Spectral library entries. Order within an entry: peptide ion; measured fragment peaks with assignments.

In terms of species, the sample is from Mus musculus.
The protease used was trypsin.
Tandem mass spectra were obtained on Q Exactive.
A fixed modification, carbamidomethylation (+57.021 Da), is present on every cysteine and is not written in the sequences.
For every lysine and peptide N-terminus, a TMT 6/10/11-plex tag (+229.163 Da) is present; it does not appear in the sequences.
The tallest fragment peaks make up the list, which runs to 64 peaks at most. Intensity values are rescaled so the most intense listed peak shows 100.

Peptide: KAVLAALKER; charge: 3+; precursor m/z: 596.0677
815.036: 100%, 590.394: 59% "parent-NH3 3+", 814.536: 41%, 806.535: 29% "b_9 2+", 175.119: 25% "y_1",
379.271: 23% "b_3 2+", 230.170: 22% "cleaved tag", 576.057: 17%, 544.031: 16%, 435.813: 16% "b_4 2+",
365.273: 14%, 471.332: 12% "b_5 2+", 590.062: 12% "parent-H2O 3+", 916.581: 11% "y_6", 779.014: 11%,
1029.661: 10% "y_7", 329.738: 10% "b_2 2+", 506.849: 9% "b_6 2+", 1471.937: 9%, 806.019: 9%,
294.219: 7% "b_1 2+", 582.059: 7%, 742.013: 6% "b_8 2+", 1199.751: 6% "y_9", 315.737: 6%,
280.220: 6%, 538.027: 5%, 845.541: 5% "y_5", 1475.940: 5%, 543.695: 5%,
1012.659: 4%, 774.500: 4% "y_4", 423.274: 4% "y_5 2+", 376.277: 4%, 1469.924: 4%,
600.388: 4% "y_9 2+", 149.057: 4%, 563.385: 4% "b_7 2+", 792.544: 4%, 785.520: 4%,
495.019: 4%, 899.554: 4% "y_6-NH3", 110.072: 4%, 757.539: 4% "b_3", 159.133: 4%,
828.518: 3% "y_5-NH3", 1128.730: 3% "y_8", 587.431: 3% "b_1", 175.157: 3%, 157.133: 3%,
742.529: 2%, 421.822: 2%, 1200.796: 2%, 658.460: 2% "b_2", 785.019: 2%,
378.772: 2%, 870.612: 2% "b_4", 457.333: 2%, 458.794: 2% "y_6 2+", 1454.910: 2%,
112.087: 2% "Imm-R-NH3", 736.983: 2%, 564.870: 2% "y_8 2+", 941.658: 2% "b_5"
ID confidence: almost certain, 99%